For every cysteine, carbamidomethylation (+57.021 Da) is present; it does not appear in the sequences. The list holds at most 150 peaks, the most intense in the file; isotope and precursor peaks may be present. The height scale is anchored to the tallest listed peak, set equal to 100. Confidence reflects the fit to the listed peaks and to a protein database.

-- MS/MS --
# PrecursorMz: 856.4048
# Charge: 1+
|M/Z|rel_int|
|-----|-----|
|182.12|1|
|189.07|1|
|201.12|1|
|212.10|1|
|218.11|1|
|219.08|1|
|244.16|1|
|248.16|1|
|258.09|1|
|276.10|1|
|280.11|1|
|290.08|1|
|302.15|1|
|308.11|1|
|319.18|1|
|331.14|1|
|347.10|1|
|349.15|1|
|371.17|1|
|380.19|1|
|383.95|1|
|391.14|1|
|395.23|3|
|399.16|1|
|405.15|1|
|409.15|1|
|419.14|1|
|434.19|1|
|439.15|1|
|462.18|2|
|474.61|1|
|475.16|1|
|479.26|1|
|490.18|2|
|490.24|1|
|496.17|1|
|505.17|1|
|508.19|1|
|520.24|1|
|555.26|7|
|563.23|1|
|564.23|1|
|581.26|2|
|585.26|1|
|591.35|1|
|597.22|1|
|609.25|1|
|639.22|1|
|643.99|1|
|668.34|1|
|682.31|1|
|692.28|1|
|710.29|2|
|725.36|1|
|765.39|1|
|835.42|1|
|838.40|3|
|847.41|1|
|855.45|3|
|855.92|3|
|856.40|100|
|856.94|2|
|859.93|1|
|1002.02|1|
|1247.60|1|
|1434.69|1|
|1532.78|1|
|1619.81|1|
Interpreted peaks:
- 248.16: y2 +TK
- 395.23: y3 +F
- 555.26: y4 +C
- 668.34: y5 +I
- 725.36: y6 +G
- 189.07: b2 +MG
- 302.15: b3 +I
- 462.18: b4 +C
- 609.25: b5 +F
- 692.28: b6-H2O
- 434.19: a4
- 581.26: a5
- 838.40: p-H2O
- 856.40: p
- 280.11: CF-CO internal
- 308.11: CF internal
- 331.14: GIC internal
- 391.14: CFT-H2O internal
- 409.15: CFT internal
Putative peptide: MGICFTK
ID confidence: almost certain
Monoisotopic mass: 855.3983 Da
Error: -0.9 ppm
Cleavages seen: 5 of 6
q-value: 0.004
From protein: Uncharacterized protein (NEMVEDRAFT_v1g222026, A7T405)
Location: 494-500
Organism: Nematostella vectensis
Neutral mass: 855.398 Da
Residues the ladder does not order: T6-K7

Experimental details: Derived from Nematostella vectensis. Digest: trypsin. Measurements were performed with Q Exactive as the instrument. The peak lists were processed by MaxQuant, which moves fragments of known charge to their 1+ m/z.